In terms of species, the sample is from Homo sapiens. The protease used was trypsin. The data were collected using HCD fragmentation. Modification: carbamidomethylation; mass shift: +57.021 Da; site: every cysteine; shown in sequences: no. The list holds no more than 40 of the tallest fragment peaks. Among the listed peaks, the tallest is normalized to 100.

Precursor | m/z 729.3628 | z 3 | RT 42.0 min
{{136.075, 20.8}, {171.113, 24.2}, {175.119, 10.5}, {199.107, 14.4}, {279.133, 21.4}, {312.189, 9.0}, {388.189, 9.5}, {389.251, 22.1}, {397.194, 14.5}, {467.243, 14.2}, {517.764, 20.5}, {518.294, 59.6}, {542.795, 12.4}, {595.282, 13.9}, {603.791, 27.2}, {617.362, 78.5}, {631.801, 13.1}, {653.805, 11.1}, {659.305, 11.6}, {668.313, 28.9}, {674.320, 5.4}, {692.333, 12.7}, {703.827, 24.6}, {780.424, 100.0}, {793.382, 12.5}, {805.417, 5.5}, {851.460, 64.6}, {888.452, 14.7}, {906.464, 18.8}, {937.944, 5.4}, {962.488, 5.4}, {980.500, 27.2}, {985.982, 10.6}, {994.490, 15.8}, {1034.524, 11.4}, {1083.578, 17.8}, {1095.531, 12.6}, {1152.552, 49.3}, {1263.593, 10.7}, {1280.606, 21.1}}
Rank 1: TPLDQHTLQGDQ[Deamidated]AYVETIR
Posterior probability: 99%
Not ruled out: none found
Elemental formula: C94H148N26O34 | Calculated mass: 2185.0651 Da | Precursor mass error: +0.7 ppm | Explained intensity: 91% | Backbone bonds with an ion: 14 of 18 | Protein: Protein sel-1 homolog 3 (SEL1L3, Q68CR1) | Position in protein: 641-659
Marked peaks: 780.424 -> y6, 617.362 -> y5, 851.460 -> y7, 518.294 -> y4, 1152.552 -> y10, 668.313 -> b12^2, 603.791 -> b11^2, 980.500 -> y8, 703.827 -> b13^2, 171.113 -> a2, 389.251 -> y3, 1280.606 -> y11, 136.075 -> imm. Y, 517.764 -> b9^2, 906.464 -> b8, 994.490 -> y17^2, 888.452 -> b8-H2O, 397.194 -> b7^2, 199.107 -> b2, 595.282 -> b11-NH3^2, 631.801 -> y11-H2O^2, 692.333 -> b6, 1095.531 -> y9, 793.382 -> b7, 659.305 -> b12-H2O^2, 1034.524 -> b9, 1263.593 -> y11-NH3, 985.982 -> y17-NH3^2, 175.119 -> y1, 388.189 -> b7-H2O^2, 312.189 -> b3, 962.488 -> y8-H2O, 674.320 -> b6-H2O, 937.944 -> y16^2